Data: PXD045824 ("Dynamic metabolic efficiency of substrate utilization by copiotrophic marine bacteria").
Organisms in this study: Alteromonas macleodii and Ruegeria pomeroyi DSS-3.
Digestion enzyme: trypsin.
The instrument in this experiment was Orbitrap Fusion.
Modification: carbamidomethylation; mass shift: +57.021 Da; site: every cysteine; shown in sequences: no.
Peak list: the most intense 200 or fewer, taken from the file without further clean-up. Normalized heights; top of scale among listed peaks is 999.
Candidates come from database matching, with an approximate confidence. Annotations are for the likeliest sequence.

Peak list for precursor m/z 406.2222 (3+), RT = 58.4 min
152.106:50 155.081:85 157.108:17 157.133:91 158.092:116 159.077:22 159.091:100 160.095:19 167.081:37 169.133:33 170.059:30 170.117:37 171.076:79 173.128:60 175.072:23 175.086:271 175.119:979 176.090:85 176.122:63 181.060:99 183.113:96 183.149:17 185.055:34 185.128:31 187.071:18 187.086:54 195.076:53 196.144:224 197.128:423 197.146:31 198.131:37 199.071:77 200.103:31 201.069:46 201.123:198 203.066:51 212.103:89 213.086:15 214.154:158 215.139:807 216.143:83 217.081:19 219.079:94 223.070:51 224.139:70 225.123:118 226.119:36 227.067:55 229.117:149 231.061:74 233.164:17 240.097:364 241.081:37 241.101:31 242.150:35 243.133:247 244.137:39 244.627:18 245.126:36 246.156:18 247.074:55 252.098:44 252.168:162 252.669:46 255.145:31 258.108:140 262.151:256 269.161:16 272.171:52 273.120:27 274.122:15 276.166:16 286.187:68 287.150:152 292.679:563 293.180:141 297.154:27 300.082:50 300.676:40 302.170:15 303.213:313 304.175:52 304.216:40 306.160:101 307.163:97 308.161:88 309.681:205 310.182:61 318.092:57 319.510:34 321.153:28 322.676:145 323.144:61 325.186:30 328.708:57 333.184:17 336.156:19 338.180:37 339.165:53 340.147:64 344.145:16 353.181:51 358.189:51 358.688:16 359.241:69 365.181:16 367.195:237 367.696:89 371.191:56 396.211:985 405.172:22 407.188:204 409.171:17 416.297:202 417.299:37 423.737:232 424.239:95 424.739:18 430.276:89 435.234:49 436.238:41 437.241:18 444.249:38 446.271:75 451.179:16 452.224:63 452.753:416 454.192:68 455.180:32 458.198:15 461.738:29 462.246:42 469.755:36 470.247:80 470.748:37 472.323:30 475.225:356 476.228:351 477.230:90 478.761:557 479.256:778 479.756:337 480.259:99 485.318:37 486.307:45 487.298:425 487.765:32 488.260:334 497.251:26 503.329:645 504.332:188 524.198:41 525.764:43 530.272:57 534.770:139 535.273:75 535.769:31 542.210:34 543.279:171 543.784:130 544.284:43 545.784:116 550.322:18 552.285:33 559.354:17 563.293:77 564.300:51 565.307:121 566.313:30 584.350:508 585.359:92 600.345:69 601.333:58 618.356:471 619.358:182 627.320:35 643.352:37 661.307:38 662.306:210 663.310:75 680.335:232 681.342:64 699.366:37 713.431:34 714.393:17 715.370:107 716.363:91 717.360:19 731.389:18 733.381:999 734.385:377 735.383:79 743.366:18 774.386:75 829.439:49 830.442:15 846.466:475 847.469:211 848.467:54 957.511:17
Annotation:
733.381 y6
175.119 y1
215.139 a2
479.256 y8-NH3(2+)
503.329 y4
478.761 y8-H2O(2+)
846.466 y7
618.356 y5
734.385 y6+i
240.097 EQ-H2O internal
479.756 y8-NH3(2+)+i
303.213 y2
243.133 b2
367.195 y6(2+)
423.737 y7(2+)
847.469 y7+i
309.681 y5(2+)
416.297 y3
201.123 SL internal
504.332 y4+i
619.358 y5+i
543.279 y9-H2O(2+)
252.168 y4(2+)
214.154 QL-CO internal
229.117 LD internal
258.108 EQ internal
543.784 y9-H2O(2+)+i
225.123 b2-H2O
158.092 y1-NH3
715.370 y6-H2O
480.259 y8-NH3(2+)+2i
183.113 SL-H2O internal
424.239 y7(2+)+i
716.363 y6-NH3
367.696 y6(2+)+i
216.143 a2+i
735.383 y6+2i
231.061 DD internal
600.345 y5-H2O
286.187 y2-NH3
176.122 y1+i
310.182 y5(2+)+i
173.128 SL-CO internal
601.333 y5-NH3
318.092 DDS internal
371.191 b3
848.467 y7+2i
203.066 DS internal
358.189 y6-H2O(2+)
353.181 b3-H2O
300.082 DDS-H2O internal
829.439 y7-NH3
252.669 y4(2+)+i
486.307 y4-NH3
544.284 y9-H2O(2+)+2i
300.676 y5-H2O(2+)
304.216 y2+i
244.137 b2+i
417.299 y3+i
485.318 y4-H2O
242.150 QL internal
185.055 DS-H2O internal
552.285 y9(2+)
487.765 y8(2+)
241.101 EQ-H2O internal+i
175.072 DS-CO internal
717.360 y6-NH3+i
424.739 y7(2+)+2i
157.108 y1-H2O
358.688 y6-H2O(2+)+i
344.145 LDD internal
830.442 y7-NH3+i
Candidate sequences:
1. LEQLDDSLKR (prob. 99%)
Modifications: none
Molecular formula: C51H89N15O19
Monoisotopic mass: 1215.6459 Da
Precursor mass error: -0.9 ppm
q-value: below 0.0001
Taxon: Ruegeria pomeroyi
Observed mass: 1215.645 Da
Stretches of unproven order: none